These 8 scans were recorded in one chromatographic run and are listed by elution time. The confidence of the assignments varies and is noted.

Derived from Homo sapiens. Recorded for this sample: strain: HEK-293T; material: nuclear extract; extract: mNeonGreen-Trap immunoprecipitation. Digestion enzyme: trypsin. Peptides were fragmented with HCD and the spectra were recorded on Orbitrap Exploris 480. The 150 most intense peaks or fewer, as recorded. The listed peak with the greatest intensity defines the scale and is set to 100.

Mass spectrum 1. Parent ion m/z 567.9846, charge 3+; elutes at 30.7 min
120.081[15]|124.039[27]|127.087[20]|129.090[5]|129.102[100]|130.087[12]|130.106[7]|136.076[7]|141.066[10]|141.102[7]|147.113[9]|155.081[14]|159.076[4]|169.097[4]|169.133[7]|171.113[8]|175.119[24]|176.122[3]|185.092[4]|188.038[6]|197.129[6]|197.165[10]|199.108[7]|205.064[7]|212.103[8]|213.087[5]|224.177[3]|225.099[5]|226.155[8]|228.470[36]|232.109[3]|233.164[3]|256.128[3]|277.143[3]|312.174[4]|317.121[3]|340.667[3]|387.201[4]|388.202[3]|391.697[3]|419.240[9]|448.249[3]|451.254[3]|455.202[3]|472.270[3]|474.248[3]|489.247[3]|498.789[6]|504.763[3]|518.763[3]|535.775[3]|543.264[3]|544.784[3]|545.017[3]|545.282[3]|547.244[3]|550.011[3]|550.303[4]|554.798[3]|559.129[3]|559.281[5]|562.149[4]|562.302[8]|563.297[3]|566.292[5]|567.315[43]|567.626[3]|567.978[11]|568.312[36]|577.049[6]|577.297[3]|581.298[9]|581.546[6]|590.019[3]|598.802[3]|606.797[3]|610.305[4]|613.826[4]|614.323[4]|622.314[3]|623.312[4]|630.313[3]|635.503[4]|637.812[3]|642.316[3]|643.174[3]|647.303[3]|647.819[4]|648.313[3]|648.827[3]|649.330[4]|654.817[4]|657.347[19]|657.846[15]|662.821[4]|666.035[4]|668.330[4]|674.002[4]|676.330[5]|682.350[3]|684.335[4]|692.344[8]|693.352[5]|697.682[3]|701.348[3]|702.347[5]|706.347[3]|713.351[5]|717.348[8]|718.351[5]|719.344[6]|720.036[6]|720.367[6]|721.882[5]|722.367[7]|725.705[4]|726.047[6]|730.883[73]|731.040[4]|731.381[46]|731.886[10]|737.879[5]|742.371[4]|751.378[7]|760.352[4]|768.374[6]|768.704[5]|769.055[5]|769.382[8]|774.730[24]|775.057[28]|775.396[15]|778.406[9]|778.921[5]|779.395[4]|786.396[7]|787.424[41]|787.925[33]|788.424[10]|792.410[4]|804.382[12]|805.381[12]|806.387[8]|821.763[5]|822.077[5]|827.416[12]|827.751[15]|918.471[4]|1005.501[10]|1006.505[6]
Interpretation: KLFSTETSLQVHRR
Conf.: 0.90
Molecular formula: C74H124N24O22
Monoisotopic mass: 1700.9322 Da
Share of listed intensity explained: 25%
Bond coverage: 5 of 13
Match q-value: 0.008
Measured neutral mass: 1700.932 Da
What each peak is: y(12)^2 730.883 | y(12)^2+i 731.381 | y(13)^2 787.424 | y(13)^2+i 787.925 | y(1) 175.119 | y(11)^2 657.347 | y(11)^2+i 657.846 | imm. F 120.081 | y(13)^2+2i 788.424 | y(12)^2+2i 731.886 | y(12)-NH3^2 722.367 | y(8)^2 498.789 | y(12)-H2O^2 721.882 | y(9)-NH3^2 554.798 | b(2)-H2O 224.177 | y(3)-NH3 451.254 | y(1)+i 176.122
Probable second peptide in the scan: TPVASTHSISSAATPDR [z=3] - b(2) 199.108 | y(3) 387.201 | y(5) 559.281 | y(7) 717.348 | y(8) 804.382

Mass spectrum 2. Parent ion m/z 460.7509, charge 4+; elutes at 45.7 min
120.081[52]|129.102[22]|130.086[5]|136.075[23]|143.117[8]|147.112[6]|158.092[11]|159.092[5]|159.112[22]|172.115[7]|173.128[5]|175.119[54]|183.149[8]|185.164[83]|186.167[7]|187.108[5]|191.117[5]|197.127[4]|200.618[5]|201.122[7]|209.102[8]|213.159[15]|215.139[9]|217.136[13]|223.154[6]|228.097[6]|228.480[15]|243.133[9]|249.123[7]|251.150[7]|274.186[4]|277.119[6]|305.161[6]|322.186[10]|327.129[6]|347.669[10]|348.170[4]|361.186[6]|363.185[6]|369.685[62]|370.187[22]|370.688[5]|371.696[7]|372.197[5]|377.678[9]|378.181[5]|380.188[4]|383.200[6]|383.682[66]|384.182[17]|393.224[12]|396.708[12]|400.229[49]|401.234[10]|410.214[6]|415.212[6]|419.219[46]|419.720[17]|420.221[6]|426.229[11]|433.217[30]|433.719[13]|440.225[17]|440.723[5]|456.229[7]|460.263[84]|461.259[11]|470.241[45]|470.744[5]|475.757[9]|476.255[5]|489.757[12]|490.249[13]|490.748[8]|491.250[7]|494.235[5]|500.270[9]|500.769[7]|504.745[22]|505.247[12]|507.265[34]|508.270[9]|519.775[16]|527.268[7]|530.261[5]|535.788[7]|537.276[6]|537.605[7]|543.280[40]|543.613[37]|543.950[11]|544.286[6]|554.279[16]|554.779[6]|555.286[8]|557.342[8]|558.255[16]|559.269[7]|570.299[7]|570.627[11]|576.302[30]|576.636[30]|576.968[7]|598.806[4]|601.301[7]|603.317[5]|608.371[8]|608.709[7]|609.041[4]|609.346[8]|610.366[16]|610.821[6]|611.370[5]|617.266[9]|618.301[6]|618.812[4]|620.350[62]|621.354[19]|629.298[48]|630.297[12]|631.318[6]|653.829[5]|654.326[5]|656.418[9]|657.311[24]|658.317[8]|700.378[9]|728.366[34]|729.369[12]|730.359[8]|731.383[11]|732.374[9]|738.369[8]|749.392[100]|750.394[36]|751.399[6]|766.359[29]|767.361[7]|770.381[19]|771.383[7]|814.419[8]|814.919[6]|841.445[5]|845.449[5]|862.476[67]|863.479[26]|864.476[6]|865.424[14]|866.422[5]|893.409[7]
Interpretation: LVTNRGEAHLELNAFR
Conf.: 0.99
Molecular formula: C80H130N26O24
Monoisotopic mass: 1838.9751 Da
Share of listed intensity explained: 38%
Bond coverage: 11 of 15
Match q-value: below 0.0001
Measured neutral mass: 1838.974 Da
What each peak is: y(6) 749.392 | a(2) 185.164 | y(7) 862.476 | y(5) 620.350 | y(1) 175.119 | imm. F 120.081 | y(14)^3 543.280 | y(14)^3+i 543.613 | y(6)+i 750.394 | y(4) 507.265 | y(15)^3+i 576.636 | y(15)^3 576.302 | y(7)+i 863.479 | y(5)+i 621.354 | b(2) 213.159 | b(9)^2 489.757 | y(3) 393.224 | y(14)^3+2i 543.950 | y(6)-H2O 731.383 | y(1)-NH3 158.092 | y(2) 322.186 | y(4)+i 508.270 | y(8)^2 500.270 | y(14)^2 814.419 | a(2)+i 186.167 | y(8)^2+i 500.769 | y(9)^2 535.788 | y(15)^3+2i 576.968 | y(2)-NH3 305.161 | y(7)+2i 864.476 | y(6)+2i 751.399 | b(11)^2 610.821 | y(14)^2+i 814.919 | y(14)^3+3i 544.286 | internal-TNR 372.197 | y(5)-NH3 603.317 | y(7)-NH3 845.449 | b(8) 841.445 | internal-HLE 380.188

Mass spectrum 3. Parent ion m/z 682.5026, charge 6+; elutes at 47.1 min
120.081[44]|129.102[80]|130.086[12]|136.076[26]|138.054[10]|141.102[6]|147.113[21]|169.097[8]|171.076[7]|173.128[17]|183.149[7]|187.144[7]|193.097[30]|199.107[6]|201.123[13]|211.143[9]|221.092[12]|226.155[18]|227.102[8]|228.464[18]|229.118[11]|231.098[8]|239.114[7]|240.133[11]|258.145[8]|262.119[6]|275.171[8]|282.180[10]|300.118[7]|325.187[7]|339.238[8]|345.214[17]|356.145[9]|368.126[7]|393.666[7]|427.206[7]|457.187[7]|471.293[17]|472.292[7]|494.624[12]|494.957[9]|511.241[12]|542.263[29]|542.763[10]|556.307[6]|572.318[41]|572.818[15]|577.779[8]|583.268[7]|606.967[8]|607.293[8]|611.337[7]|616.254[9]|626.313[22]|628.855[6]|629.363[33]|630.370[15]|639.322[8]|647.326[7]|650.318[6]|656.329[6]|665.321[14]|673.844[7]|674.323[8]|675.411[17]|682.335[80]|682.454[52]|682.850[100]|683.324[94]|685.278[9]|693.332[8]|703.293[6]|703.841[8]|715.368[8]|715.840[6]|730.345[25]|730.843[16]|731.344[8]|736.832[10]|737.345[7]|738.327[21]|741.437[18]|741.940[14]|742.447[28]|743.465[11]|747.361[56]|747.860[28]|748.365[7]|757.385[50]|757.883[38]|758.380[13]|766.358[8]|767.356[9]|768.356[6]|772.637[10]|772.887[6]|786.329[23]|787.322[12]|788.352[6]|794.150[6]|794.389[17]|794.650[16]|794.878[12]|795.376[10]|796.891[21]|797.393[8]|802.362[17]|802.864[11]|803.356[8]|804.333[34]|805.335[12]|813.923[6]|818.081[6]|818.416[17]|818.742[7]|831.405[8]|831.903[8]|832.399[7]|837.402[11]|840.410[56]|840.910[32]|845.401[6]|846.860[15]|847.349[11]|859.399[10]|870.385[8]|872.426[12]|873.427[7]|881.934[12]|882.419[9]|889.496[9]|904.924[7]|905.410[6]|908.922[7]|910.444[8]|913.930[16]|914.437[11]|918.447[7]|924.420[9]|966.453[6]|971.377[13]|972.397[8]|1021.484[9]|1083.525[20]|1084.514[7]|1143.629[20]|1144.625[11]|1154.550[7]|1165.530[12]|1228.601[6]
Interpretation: KQEDDSTISTEFEKPSENYHQDPKLPEEITTKPTK
Conf.: 0.60
Measured neutral mass: 4088.972 Da
What each peak is: y(1)-H2O 129.102 | b(2)-H2O^2 120.081 | y(10)^2 572.318 | b(7) 804.333 | imm. Y 136.076 | b(7)-H2O 786.329 | y(1) 147.113 | y(10) 1143.629 | y(13)^2 741.437 | y(3) 345.214 | y(6) 675.411 | y(21)^3+i 818.416 | y(10)^2+i 572.818 | y(13)^2+i 741.940 | y(1)-NH3 130.086 | b(7)-NH3 787.322 | y(13)^3 494.624 | b(7)+i 805.335 | y(10)+i 1144.625 | b(2)-NH3 240.133 | b(15)-H2O^2 859.399 | b(6)-H2O 685.278 | b(5) 616.254 | internal-PEE 356.145 | y(13)^3+i 494.957 | internal-PKL 339.238 | b(22)^3 870.385 | b(5)-NH3^2 300.118 | b(7)-H2O^2 393.666 | y(21)^3 818.081 | b(6) 703.293 | y(11)^2 628.855

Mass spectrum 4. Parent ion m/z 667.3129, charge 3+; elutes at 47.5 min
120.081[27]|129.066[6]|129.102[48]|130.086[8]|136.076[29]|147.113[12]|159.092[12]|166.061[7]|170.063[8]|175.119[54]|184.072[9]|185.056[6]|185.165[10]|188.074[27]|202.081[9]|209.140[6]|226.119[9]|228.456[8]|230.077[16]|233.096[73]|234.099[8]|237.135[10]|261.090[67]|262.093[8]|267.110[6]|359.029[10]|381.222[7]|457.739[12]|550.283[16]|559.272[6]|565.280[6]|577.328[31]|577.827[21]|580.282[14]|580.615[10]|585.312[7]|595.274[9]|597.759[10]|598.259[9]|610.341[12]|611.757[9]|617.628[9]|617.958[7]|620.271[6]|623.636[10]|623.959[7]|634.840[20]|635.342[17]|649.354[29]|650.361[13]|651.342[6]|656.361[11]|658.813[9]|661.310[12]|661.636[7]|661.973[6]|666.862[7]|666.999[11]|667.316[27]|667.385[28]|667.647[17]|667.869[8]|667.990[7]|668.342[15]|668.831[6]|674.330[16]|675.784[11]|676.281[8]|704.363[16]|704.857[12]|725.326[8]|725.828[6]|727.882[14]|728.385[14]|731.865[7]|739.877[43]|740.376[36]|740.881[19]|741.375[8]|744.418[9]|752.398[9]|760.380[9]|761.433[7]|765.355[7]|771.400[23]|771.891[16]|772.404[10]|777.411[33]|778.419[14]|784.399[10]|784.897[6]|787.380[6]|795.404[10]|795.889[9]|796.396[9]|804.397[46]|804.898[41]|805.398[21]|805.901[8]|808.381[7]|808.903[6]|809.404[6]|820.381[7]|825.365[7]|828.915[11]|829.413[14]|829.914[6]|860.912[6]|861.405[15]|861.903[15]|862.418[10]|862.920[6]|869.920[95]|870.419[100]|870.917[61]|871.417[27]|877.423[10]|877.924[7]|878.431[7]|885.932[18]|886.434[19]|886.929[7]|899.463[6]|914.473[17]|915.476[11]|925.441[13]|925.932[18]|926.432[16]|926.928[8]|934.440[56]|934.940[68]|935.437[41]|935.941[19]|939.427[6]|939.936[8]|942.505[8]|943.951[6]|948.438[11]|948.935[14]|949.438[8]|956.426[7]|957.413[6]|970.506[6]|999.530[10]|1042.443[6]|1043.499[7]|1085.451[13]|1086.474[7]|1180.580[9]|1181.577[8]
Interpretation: NDNDSWDYTKPYLGRR
Conf.: 0.99
Molecular formula: C87H126N26O29
Monoisotopic mass: 1998.9184 Da
Share of listed intensity explained: 27%
Bond coverage: 8 of 15
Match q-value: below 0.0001
Measured neutral mass: 1998.917 Da
What each peak is: y(15)-H2O^2+i 934.940 | y(15)-H2O^2 934.440 | y(1) 175.119 | y(15)-H2O^2+2i 935.437 | y(9)^2 577.328 | imm. Y 136.076 | parent^3 667.316 | y(12)^2 771.400 | y(9)^2+i 577.827 | y(10)^2 634.840 | y(15)-H2O^2+3i 935.941 | y(14)^2+i 886.434 | y(14)^2 885.932 | parent^3+i 667.647 | y(10)^2+i 635.342 | b(2) 230.077 | y(11)^2 727.882 | y(13)^2+i 829.413 | y(11)^2+i 728.385 | parent-H2O^3 661.310 | imm. W 159.092 | y(13)^2 828.915 | y(14)-NH3^2 877.423 | a(2) 202.081 | y(6)-NH3 744.418 | parent-NH3^3 661.636 | y(14)-NH3^2+2i 878.431 | y(6) 761.433 | y(6)^2 381.222 | y(14)-NH3^2+i 877.924 | y(14)^2+2i 886.929 | parent-NH3^3+i 661.973 | y(13)^2+2i 829.914

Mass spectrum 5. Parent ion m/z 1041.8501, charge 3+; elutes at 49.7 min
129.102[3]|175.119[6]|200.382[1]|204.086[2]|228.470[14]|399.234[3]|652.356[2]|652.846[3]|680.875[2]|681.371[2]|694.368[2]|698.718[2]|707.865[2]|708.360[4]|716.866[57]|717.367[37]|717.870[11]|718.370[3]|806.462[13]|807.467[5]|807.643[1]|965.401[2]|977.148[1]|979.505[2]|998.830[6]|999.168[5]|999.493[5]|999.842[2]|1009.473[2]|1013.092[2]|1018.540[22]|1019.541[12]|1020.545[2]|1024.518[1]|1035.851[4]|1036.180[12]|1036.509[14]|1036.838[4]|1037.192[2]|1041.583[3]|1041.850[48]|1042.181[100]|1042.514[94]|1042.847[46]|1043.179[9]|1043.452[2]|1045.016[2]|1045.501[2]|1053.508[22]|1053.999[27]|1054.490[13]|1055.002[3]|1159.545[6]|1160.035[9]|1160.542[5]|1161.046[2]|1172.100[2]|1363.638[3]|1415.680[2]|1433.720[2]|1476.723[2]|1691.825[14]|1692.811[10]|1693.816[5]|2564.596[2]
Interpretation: ELRPQGSARPQPDPNAEFDPDLPGGGLHR
Conf.: 0.60
Measured neutral mass: 3122.528 Da
What each peak is: parent^3+i 1042.181 | parent^3+2i 1042.514 | b(13)^2 716.866 | parent^3 1041.850 | parent^3+3i 1042.847 | b(13)^2+i 717.367 | y(10) 1018.540 | b(19)^2 1053.508 | y(16) 1691.825 | parent-NH3^3+i 1036.509 | y(8) 806.462 | y(10)+i 1019.541 | parent-NH3^3 1036.180 | b(13)^2+2i 717.870 | y(28)^3 998.830 | y(1) 175.119 | b(21)^2 1159.545 | y(28)^3+i 999.168 | y(8)+i 807.467 | parent-NH3^3+2i 1036.838 | parent-H2O^3 1035.851 | b(13)-NH3^2 708.360 | b(13)^2+3i 718.370 | b(3) 399.234 | b(13)-H2O^2 707.865 | y(10)+2i 1020.545 | b(13)-NH3 1415.680

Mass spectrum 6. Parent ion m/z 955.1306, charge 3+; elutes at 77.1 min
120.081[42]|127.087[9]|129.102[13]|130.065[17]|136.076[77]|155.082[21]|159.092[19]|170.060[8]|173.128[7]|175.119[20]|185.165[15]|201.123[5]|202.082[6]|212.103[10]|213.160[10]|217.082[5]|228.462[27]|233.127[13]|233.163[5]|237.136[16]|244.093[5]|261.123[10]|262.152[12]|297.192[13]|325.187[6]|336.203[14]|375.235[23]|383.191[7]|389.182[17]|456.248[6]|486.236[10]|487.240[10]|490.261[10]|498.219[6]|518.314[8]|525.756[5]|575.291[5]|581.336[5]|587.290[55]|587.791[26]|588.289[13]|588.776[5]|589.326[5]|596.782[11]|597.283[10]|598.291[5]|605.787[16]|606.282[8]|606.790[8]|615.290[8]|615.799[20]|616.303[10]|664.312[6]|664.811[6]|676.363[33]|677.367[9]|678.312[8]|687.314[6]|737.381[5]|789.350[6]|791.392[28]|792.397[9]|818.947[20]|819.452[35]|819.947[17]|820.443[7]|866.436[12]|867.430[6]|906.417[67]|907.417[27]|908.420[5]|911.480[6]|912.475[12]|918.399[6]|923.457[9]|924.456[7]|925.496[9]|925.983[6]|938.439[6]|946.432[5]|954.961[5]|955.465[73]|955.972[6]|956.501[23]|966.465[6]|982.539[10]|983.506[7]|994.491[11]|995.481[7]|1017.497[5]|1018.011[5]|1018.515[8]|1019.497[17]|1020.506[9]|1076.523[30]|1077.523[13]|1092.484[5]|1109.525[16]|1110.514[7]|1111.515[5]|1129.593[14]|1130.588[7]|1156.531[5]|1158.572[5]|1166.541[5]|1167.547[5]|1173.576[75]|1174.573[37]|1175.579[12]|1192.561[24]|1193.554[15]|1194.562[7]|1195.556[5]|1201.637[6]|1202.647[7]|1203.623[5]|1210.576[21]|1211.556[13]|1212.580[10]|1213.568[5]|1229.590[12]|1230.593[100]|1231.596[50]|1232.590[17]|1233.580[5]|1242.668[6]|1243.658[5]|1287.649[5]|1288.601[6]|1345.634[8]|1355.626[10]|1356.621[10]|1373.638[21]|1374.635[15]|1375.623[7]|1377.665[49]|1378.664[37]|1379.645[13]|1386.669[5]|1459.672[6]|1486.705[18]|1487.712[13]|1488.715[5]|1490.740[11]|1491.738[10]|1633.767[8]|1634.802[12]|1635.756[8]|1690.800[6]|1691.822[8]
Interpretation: VRINDLEAAFIYNDPTLEVCHSESK
Conf.: 0.90
Molecular formula: C125H195N33O42S
Monoisotopic mass: 2862.3858 Da
Share of listed intensity explained: 16%
Bond coverage: 9 of 24
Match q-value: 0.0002
Measured neutral mass: 2862.370 Da
What each peak is: imm. Y 136.076 | y(5) 587.290 | b(2)-NH3^2 120.081 | y(24)-H2O^2 1373.638 | b(10) 1129.593 | y(1)-H2O 129.102 | y(5)+i 588.289 | y(11)-H2O 1211.556 | y(11) 1229.590 | b(15)^2 866.436 | b(14) 1634.802 | b(9) 982.539 | y(11)-NH3 1212.580 | y(11)^2 615.290 | b(10)+i 1130.588 | y(8) 918.399 | b(8)^2 456.248 | y(7) 789.350 | b(8) 911.480 | b(11) 1242.668

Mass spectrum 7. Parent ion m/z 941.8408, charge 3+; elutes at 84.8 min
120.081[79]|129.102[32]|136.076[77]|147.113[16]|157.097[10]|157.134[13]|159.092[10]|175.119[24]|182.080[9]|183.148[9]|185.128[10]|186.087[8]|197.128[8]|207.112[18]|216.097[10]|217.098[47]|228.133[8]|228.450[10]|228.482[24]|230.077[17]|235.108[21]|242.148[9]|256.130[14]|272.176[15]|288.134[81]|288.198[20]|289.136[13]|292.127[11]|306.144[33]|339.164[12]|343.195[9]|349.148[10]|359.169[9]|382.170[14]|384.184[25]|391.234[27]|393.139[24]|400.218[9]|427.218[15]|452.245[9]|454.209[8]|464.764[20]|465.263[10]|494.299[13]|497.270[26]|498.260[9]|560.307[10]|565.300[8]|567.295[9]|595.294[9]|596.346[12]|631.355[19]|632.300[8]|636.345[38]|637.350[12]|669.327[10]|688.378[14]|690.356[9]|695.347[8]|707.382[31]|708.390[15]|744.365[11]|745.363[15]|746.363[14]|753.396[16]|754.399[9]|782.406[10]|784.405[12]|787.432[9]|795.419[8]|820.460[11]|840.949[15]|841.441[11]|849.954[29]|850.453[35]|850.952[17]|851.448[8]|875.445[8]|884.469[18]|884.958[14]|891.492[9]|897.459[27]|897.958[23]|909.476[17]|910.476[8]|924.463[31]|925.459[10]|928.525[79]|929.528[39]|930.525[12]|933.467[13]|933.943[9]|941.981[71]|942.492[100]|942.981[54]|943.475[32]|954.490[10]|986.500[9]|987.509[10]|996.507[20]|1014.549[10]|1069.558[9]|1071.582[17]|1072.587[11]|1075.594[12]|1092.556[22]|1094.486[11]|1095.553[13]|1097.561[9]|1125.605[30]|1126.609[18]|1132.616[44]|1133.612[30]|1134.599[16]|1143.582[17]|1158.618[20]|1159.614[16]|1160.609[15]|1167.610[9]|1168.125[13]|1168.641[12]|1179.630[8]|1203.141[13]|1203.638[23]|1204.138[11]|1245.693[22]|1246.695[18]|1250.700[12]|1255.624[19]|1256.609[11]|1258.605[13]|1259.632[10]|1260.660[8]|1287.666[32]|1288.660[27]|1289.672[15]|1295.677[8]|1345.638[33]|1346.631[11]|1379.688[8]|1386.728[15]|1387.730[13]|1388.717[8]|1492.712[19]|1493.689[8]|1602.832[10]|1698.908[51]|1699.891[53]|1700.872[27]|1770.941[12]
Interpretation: FSAIASQLVHAPPMQLGFPSLHSFIK
Conf.: 0.90
Molecular formula: C133H203N33O33S
Monoisotopic mass: 2822.4942 Da
Share of listed intensity explained: 34%
Bond coverage: 11 of 25
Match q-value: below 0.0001
Measured neutral mass: 2822.501 Da
What each peak is: b(3)-H2O 288.134 | imm. F 120.081 | y(8) 928.525 | y(15) 1698.908 | b(2)-H2O 217.098 | y(10) 1132.616 | y(8)+i 929.528 | y(15)^2+i 850.453 | b(3) 306.144 | y(1)-H2O 129.102 | y(10)+i 1133.612 | b(11) 1125.605 | y(15)^2 849.954 | y(22)^2+i 1203.638 | y(11) 1245.693 | b(2) 235.108 | y(8)^2 464.764 | y(21)-H2O^2 1158.618 | y(5) 631.355 | b(11)+i 1126.609 | y(11)+i 1246.695 | a(2) 207.112 | y(15)^2+2i 850.952 | y(1) 147.113 | y(15)-H2O^2 840.949 | b(3)-H2O+i 289.136 | y(4) 494.299 | y(22)^2 1203.141 | y(9) 1075.594 | y(8)+2i 930.525 | y(15)-NH3^2 841.441 | y(22)^2+2i 1204.138 | y(8)^2+i 465.263 | internal-IASQ 400.218 | internal-SAIA 343.195 | internal-PPMQL 567.295 | y(15)^2+3i 851.448 | internal-PPMQ 454.209

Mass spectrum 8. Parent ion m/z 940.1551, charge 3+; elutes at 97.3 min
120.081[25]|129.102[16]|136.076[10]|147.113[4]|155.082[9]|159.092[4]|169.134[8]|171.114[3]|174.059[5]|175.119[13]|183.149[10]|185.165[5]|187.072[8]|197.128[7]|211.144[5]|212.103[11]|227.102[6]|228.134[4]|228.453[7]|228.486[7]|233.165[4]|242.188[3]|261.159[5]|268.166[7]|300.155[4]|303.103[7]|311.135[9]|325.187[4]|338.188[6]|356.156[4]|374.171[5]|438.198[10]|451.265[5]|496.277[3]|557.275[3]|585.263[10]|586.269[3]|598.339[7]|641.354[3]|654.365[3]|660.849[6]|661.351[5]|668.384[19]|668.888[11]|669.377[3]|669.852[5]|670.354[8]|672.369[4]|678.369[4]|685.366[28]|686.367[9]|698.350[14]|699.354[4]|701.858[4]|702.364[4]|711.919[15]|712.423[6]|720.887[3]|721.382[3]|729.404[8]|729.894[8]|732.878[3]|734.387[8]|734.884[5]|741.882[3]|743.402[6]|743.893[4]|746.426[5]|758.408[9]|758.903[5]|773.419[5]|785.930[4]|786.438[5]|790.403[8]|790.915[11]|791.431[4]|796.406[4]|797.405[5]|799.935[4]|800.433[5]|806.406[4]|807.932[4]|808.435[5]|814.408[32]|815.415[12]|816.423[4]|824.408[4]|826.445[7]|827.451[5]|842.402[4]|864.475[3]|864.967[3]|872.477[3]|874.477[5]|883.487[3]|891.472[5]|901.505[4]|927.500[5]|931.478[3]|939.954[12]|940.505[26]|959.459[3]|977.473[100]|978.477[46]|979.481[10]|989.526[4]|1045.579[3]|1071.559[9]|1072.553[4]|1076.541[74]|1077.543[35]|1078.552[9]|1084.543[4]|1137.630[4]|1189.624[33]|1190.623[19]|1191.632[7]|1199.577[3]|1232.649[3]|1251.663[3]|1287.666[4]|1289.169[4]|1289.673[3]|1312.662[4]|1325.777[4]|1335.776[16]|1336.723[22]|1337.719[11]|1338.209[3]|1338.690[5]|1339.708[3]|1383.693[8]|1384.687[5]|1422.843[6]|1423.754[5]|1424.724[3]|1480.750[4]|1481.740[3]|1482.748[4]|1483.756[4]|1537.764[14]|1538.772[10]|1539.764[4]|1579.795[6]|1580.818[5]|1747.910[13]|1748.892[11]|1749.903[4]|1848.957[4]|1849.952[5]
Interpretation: GSPGGPEFLKTPLGGSFLVYESFLYR
Conf.: 0.99
Molecular formula: C134H196N30O37
Monoisotopic mass: 2817.4378 Da
Share of listed intensity explained: 57%
Bond coverage: 18 of 25
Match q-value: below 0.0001
Measured neutral mass: 2817.443 Da
What each peak is: y(7) 977.473 | y(8) 1076.541 | y(7)+i 978.477 | y(8)+i 1077.543 | y(9) 1189.624 | y(6) 814.408 | y(5) 685.366 | imm. F 120.081 | y(9)+i 1190.623 | y(13) 1537.764 | y(1) 175.119 | y(15) 1747.910 | y(6)+i 815.415 | internal-PGG 212.103 | internal-PGGPE 438.198 | imm. Y 136.076 | y(7)+2i 979.481 | internal-PL-CO 183.149 | y(13)+i 1538.772 | internal-PGGPEF 585.263 | y(5)+i 686.367 | y(8)+2i 1078.552 | internal-PG 155.082 | b(11) 1071.559 | b(14)^2+i 670.354 | internal-PLG 268.166 | y(4) 598.339 | y(9)+2i 1191.632 | y(2) 338.188 | b(14)-H2O^2 660.849 | internal-PE 227.102 | internal-FL 261.159 | b(14) 1338.690 | internal-PL 211.144 | b(14)^2 669.852 | b(14)-H2O^2+i 661.351 | y(16)+i 1849.952 | internal-PEF 374.171 | y(3) 451.265 | y(6)+2i 816.423 | y(12) 1480.750 | b(16) 1482.748 | b(17)-H2O^2 806.406 | y(13)+2i 1539.764 | y(6)-H2O 796.406 | internal-PLGG 325.187 | b(9) 842.402 | y(16) 1848.957 | b(5) 356.156 | y(23)^2 1289.169 | internal-FL-CO 233.165 | b(16)+i 1483.756 | internal-LGG 228.134 | y(7)-H2O 959.459 | y(23)^2+i 1289.673 | internal-LK 242.188 | b(13)^2 641.354 | internal-PGGPEF+i 586.269 | b(16)-H2O^2 732.878 | y(18)^2 1045.579 | internal-LG 171.114 | b(16)^2 741.882 | y(22)-H2O^2 1251.663